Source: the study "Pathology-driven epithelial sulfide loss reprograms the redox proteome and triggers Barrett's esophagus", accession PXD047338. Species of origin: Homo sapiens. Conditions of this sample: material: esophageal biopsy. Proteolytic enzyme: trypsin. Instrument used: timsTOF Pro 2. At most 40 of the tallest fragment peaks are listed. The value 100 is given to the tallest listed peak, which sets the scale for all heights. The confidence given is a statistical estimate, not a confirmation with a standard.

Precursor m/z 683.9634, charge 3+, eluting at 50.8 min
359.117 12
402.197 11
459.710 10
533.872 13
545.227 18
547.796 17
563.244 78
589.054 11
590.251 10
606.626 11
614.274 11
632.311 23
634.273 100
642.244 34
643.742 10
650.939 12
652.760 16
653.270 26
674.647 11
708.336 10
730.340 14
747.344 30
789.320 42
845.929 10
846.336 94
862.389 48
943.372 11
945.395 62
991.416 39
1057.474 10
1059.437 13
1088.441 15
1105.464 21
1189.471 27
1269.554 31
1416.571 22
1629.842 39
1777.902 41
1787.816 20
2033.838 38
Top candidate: GDRSED(-18.01)FGVNEDLADSDAR
Conf.: 20%
Not ruled out: GD(-18.01)RSEDFGVNEDLADSDAR (5%); GDRS(-18.01)EDFGVNEDLADSDAR (5%); GDRSE(-18.01)DFGVNEDLADSDAR (5%)
Observed mass: 2048.868 Da
Assigned peaks (first sequence):
* 359.12 = NED internal
* 545.23 = b5
* 563.24 = y5
* 634.27 = y6
* 642.24 = b6
* 643.74 = b12-NH3^2
* 730.34 = y7-NH3
* 747.34 = y7
* 789.32 = b7
* 846.34 = b8
* 862.39 = y8
* 945.40 = b9
* 991.42 = y9
* 1059.44 = b10
* 1088.44 = y10-NH3
* 1105.46 = y10
* 1416.57 = b13